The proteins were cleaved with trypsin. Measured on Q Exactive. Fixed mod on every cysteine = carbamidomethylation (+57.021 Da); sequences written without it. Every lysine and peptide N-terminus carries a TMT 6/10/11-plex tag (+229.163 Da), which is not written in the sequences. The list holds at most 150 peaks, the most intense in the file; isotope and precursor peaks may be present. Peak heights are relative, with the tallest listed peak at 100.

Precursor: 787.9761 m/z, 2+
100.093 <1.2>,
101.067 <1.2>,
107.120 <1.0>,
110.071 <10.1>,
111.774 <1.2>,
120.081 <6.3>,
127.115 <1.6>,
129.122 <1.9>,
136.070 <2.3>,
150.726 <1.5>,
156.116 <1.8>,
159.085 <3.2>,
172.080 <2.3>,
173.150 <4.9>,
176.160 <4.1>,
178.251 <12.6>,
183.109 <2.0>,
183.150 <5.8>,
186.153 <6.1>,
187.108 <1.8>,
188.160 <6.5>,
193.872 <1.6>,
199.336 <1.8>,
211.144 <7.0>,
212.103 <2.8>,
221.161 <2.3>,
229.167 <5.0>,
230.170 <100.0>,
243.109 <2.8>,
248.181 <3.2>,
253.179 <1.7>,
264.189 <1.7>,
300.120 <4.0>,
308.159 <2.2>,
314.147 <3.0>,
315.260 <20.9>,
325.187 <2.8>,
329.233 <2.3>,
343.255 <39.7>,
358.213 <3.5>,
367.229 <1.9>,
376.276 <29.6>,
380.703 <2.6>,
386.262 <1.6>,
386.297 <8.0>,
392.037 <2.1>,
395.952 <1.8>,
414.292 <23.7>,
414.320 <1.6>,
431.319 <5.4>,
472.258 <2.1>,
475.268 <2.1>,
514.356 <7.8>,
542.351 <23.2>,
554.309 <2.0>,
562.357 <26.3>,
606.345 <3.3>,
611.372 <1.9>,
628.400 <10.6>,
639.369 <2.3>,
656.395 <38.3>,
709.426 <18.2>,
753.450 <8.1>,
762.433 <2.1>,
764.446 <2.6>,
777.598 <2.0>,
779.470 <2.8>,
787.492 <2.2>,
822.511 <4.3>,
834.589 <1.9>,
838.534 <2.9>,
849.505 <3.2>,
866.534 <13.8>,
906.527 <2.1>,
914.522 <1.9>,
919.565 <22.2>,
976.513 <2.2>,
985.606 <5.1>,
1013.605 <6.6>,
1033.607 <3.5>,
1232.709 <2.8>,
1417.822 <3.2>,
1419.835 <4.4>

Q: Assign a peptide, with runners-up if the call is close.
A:
* LAQNPLFWK: very strong, 99%

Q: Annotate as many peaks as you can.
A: 230.17 (cleaved tag) | 343.26 (b1) | 656.40 (b4) | 376.28 (y1) | 562.36 (y2) | 414.29 (b2) | 542.35 (b3) | 919.57 (y5) | 315.26 (a1) | 709.43 (y3) | 866.53 (b6) | 628.40 (a4) | 753.45 (b5) | 386.30 (a2) | 514.36 (a3) | 211.14 (internal PL) | 1013.61 (b7) | 120.08 (Imm-F) | 183.15 (internal PL-CO) | 985.61 (a7) | 822.51 (y4) | 358.21 (internal PLF) | 1033.61 (y6) | 849.51 (b6-NH3) | 314.15 (internal AQN) | 838.53 (a6) | 779.47 (p-NH3++) | 1232.71 (y8) | 212.10 (internal NP) | 325.19 (internal NPL) | 243.11 (internal QN) | 639.37 (b4-NH3) | 472.26 (internal NPLF)

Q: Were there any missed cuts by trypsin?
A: No missed cleavages.

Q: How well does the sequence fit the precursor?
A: Theory gives m/z 787.9766; the error is then -0.6 ppm.